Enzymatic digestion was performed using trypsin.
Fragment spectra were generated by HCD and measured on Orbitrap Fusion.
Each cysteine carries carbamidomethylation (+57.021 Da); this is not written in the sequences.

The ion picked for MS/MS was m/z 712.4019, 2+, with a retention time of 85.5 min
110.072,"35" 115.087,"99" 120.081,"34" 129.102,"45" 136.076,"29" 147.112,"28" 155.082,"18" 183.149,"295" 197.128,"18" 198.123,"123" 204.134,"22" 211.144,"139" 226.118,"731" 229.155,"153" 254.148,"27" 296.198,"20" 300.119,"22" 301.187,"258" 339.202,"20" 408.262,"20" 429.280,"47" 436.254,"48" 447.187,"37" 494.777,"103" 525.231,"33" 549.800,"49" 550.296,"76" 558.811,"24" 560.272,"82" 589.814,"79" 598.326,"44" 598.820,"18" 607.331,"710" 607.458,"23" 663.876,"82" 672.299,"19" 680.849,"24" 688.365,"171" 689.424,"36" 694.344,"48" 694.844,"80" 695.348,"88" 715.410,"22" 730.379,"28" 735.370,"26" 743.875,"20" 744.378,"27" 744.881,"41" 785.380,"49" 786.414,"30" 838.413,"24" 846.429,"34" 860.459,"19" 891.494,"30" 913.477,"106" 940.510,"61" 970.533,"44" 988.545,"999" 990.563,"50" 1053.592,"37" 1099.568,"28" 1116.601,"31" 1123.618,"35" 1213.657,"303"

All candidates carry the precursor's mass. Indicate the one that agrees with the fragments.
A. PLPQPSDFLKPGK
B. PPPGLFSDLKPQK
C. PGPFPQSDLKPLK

Answer: A
Matching b and y ions: 16 for A, 2 for B and 3 for C.

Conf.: near certain, 99%
Labelled peaks: y9 (988.545) | PQ internal (226.118) | y11^2 (607.331) | y11 (1213.657) | a2 (183.149) | y3 (301.187) | PSDFLK internal (688.365) | b2 (211.144) | PQ-CO internal (198.123) | y9^2 (494.777) | PSDFL internal (560.272) | y12^2 (663.876) | y10-NH3^2 (550.296) | y10-H2O^2 (549.800) | b4 (436.254) | y4 (429.280) | y1-H2O (129.102) | y11-H2O^2 (598.326) | y9-H2O (970.533) | PSDF internal (447.187) | b10 (1123.618) | imm F (120.081) | PQPSD internal (525.231) | y10 (1116.601) | y8 (891.494) | y10-NH3 (1099.568) | y1 (147.112) | b7 (735.370) | y10^2 (558.811) | PSD internal (300.119) | y2 (204.134) | LPQ internal (339.202) | a4 (408.262) | PQPSDF internal (672.299) | PG internal (155.082) | y11-NH3^2 (598.820)